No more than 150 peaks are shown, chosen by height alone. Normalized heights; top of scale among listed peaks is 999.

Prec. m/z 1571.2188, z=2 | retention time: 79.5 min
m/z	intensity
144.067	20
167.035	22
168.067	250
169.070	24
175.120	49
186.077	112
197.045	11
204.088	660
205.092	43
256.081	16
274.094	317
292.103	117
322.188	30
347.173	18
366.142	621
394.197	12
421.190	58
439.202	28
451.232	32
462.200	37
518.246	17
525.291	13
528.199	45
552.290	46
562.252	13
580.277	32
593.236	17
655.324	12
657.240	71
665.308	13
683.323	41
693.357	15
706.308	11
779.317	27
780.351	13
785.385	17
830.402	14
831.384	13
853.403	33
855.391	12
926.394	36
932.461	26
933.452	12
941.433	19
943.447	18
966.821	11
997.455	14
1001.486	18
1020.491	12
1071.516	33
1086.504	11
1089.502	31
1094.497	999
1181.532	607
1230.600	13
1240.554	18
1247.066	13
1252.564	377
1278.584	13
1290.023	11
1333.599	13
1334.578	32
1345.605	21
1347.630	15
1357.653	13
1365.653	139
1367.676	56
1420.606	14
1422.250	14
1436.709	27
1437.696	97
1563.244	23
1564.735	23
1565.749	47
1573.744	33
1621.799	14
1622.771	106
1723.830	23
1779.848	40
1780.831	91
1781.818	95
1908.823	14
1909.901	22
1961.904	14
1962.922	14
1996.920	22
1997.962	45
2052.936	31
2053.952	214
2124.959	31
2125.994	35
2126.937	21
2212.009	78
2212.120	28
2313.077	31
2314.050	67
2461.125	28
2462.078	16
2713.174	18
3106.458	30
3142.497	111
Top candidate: GFSFIMFTSAGSEGTGQALASPGSC[+57.0215]LEEFR
Probability: 99%
Calculated mass: 3140.4219 Da
Precursor mass error: +0.4 ppm
Explained intensity: 39%
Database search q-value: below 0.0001
Protein match: Collagen alpha-3(IV) chain (COL4A3, Q01955)
Position in protein: 1580-1609
Species: Homo sapiens
Measured neutral mass: 3140.423 Da
Residues whose order the peaks leave open: G1-F4, T8-A10, G11-E13, G14-T15, G23-S24
Fragment matches: 175.120 y1, 322.188 y2, 421.190 b4-H2O, 439.202 b4, 451.232 y3, 552.290 b5, 562.252 y4-H2O, 580.277 y4, 665.308 b6-H2O, 683.323 b6, 693.357 y5, 830.402 b7, 853.403 y6, 997.455 y8, 1071.516 b10-H2O, 1089.502 b10, 1094.497 y9, 1181.532 y10, 1252.564 y11, 1347.630 y12-H2O, 1365.653 y12, 1436.709 y13, 1564.735 y14, 1621.799 y15, 1779.848 y17, 2052.936 y20

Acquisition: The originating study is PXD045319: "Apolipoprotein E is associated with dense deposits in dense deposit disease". Sample species: Homo sapiens. The sample: material: laser-microdissected glomeruli (FFPE kidney biopsy); clinical group: C3 glomerulonephritis. Peptides were produced with trypsin as the protease.